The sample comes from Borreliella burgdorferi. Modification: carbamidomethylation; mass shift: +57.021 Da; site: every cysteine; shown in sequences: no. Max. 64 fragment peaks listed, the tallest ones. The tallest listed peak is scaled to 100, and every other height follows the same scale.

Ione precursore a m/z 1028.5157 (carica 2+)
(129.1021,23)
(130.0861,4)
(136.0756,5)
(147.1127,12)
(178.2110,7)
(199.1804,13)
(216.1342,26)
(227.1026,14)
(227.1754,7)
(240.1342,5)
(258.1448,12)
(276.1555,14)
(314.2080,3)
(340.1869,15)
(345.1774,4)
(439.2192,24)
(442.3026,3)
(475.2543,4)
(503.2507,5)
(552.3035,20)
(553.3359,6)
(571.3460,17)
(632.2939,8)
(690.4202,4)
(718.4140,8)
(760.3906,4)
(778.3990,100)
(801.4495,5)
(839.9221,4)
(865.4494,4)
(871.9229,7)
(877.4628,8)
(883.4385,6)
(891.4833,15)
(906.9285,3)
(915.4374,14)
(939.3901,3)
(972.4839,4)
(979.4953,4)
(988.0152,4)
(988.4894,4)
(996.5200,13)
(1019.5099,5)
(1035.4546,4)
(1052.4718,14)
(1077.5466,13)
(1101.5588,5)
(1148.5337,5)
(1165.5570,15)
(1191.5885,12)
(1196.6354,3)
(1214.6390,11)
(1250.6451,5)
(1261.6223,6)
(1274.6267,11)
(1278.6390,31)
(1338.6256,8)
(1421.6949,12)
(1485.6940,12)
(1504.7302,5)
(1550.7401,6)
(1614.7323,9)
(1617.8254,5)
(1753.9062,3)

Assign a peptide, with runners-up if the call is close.
LISKEFM(ox)NGEIPELYEK
P(correct): 99%

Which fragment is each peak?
{"129.1021": "y1-H2O", "130.0861": "y1-NH3", "136.0756": "imm. Y", "147.1127": "y1", "199.1804": "a2", "216.1342": "SK internal", "227.1026": "PE internal", "227.1754": "b2", "258.1448": "y2-H2O", "276.1555": "y2", "314.2080": "b3", "340.1869": "EIP internal", "345.1774": "SKE internal", "439.2192": "y3", "442.3026": "b4", "503.2507": "PELY internal", "552.3035": "y4", "553.3359": "b5-H2O", "571.3460": "b5", "632.2939": "PELYE internal", "690.4202": "a6", "718.4140": "b6", "760.3906": "y6-H2O", "778.3990": "y6", "801.4495": "b7-CH4SO", "839.9221": "y14-CH4SO++", "865.4494": "b7", "871.9229": "y14++", "883.4385": "y15-CH4SO++", "891.4833": "y7", "906.9285": "y15-NH3++", "915.4374": "y15++", "979.4953": "b8", "996.5200": "precursor-CH4SO++", "1019.5099": "precursor-H2O++", "1077.5466": "y9", "1101.5588": "b10-CH4SO", "1148.5337": "b10-NH3", "1165.5570": "b10", "1191.5885": "y10", "1214.6390": "b11-CH4SO", "1250.6451": "a11", "1261.6223": "b11-NH3", "1274.6267": "y11-CH4SO", "1278.6390": "b11", "1338.6256": "y11", "1421.6949": "y12-CH4SO", "1485.6940": "y12", "1504.7302": "b13", "1550.7401": "y13-CH4SO", "1614.7323": "y13", "1617.8254": "b14"}

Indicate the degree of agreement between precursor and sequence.
Calculated m/z 1028.5190 implies an error of -3.2 ppm.